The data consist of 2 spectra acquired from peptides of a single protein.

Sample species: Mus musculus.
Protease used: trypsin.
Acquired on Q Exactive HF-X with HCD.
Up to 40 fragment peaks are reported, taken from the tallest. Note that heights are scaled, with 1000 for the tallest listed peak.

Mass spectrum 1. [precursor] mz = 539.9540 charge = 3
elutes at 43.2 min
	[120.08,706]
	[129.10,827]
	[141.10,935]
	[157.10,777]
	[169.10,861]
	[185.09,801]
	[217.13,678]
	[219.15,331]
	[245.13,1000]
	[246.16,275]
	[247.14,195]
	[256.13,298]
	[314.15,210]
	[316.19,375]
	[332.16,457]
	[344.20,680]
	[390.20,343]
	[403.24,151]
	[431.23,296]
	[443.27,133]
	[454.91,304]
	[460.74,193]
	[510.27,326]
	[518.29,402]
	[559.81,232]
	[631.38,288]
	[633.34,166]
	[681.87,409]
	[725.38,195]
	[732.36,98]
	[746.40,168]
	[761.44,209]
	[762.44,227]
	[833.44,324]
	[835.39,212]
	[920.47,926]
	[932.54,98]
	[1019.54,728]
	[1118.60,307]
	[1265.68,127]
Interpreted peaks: y3 = 390.20, y4 = 518.29, y5 = 631.38, y5(2+) = 316.19, y6 = 746.40, y7 = 833.44, y8 = 920.47, y8(2+) = 460.74, y9 = 1019.54, y9(2+) = 510.27, y10 = 1118.60, y10(2+) = 559.81, y11 = 1265.68, y11(2+) = 633.34, y12(2+) = 681.87, y12(3+) = 454.91, y13(2+) = 725.38, b2 = 169.10, b3 = 256.13, y1-18 = 129.10, a2 = 141.10, int PS-28 = 157.10, int PS = 185.09, int PF-28 = 217.13, int FV-28 = 219.15, int PF = 245.13, int FV = 247.14, int SPF-18 = 314.15, int SPF = 332.16, int PFV = 344.20, int SPFV = 431.23, Imm-F = 120.08
Assignment: APSPFVVSSDIKNEK
Chance of being right: 99%
Could also be: none

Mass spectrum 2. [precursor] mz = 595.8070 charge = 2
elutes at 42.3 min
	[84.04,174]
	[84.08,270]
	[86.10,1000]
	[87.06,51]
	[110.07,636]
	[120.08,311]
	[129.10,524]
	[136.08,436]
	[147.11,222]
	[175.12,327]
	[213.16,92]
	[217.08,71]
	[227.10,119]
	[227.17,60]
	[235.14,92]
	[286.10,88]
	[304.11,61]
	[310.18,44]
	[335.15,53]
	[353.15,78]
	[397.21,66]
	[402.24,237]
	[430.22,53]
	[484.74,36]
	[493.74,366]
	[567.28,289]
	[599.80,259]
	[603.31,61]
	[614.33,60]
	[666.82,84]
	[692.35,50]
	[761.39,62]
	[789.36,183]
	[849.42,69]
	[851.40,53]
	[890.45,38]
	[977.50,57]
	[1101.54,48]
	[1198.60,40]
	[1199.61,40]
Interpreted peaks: y1 = 175.12, y3 = 402.24, y5 = 614.33, y6 = 761.39, b3 = 430.22, b6 = 789.36, Imm-L/I = 86.10, Imm-N = 87.06, Imm-F = 120.08
Assignment: WSRFPDLNR
Chance of being right: 95%
Could also be: none
Probably mixed in: HGGTPARPPDFPESSEIPPGHIYHSYK [z=5] - y1 = 147.11, y2 = 310.18, b4 = 353.15, y3 = 397.21, y9 = 1101.54, y10 = 1198.60

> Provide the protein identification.
Twinkle mtDNA helicase (Twnk, Q8CIW5).

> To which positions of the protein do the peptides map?
APSPFVVSSDIKNEK (80-94), WSRFPDLNR (393-401).

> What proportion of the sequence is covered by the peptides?
Coverage by residue: 24 of 685 (4%).